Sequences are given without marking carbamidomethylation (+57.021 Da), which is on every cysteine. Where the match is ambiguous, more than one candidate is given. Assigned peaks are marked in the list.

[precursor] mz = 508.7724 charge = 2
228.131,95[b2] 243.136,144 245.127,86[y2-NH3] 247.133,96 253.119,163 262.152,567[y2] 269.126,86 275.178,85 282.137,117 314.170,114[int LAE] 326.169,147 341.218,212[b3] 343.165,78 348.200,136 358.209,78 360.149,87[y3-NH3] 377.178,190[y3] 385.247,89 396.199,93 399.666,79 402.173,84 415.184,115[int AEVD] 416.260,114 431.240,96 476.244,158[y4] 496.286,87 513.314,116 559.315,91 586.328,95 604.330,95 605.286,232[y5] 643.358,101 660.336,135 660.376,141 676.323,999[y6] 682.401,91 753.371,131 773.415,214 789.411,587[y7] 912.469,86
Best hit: NLLAEVDSR
How sure: confident, 99%
Elemental formula: C42H73N13O16
Calculated monoisotopic mass: 1015.5298 Da
Explained intensity: 53%
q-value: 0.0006
Residues whose order the peaks leave open: N1-L2, S8-R9

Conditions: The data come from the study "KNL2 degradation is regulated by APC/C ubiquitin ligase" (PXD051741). Taxon: Arabidopsis thaliana. Sample details: extract: IgG bead affinity purification, in-gel tryptic digest. Proteolysis was carried out with trypsin. Instrument for these spectra: maXis.